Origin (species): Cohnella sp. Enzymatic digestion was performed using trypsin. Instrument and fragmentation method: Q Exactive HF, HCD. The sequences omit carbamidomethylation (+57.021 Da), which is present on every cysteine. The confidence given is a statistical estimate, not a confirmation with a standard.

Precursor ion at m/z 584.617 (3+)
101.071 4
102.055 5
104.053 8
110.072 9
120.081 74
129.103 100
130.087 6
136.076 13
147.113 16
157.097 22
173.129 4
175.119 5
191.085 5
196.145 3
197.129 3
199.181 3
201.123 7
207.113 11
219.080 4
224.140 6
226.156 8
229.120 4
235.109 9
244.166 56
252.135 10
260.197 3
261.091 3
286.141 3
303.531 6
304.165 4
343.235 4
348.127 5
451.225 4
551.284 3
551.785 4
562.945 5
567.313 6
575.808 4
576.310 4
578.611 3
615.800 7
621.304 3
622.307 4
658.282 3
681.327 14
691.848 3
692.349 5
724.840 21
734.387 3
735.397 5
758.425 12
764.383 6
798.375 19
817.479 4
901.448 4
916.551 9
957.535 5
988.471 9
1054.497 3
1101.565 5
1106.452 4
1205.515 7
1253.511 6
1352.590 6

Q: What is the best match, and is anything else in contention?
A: {"GVFSMELSHYEEVPK": "99%"}

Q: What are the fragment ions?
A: 102.055 E immonium, 104.053 M immonium, 110.072 H immonium, 120.081 F immonium, 129.103 a2, 130.087 y1-NH3, 136.076 Y immonium, 147.113 y1, 157.097 b2, 173.129 int LS-CO, 191.085 int SM-CO, 197.129 int VP, 201.123 int LS, 207.113 int FS-CO, 219.080 int SM, 226.156 y2-H2O, 229.120 int EV, 235.109 int FS, 244.166 y2, 261.091 int ME, 304.165 b3, 343.235 y3, 451.225 y7++, 551.284 y9++, 551.785 y9++ 13C, 578.611 prec-H2O+++, 615.800 y10++, 681.327 y11++, 724.840 y12++, 764.383 y6, 798.375 y13++, 901.448 y7, 1101.565 y9

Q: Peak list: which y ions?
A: y1, y2, y3, y6, y7, y9, y10, y11, y12 and y13.

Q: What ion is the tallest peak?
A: m/z 129.103, ion a2, the first 2 residues (GV), charge 1+, minus CO.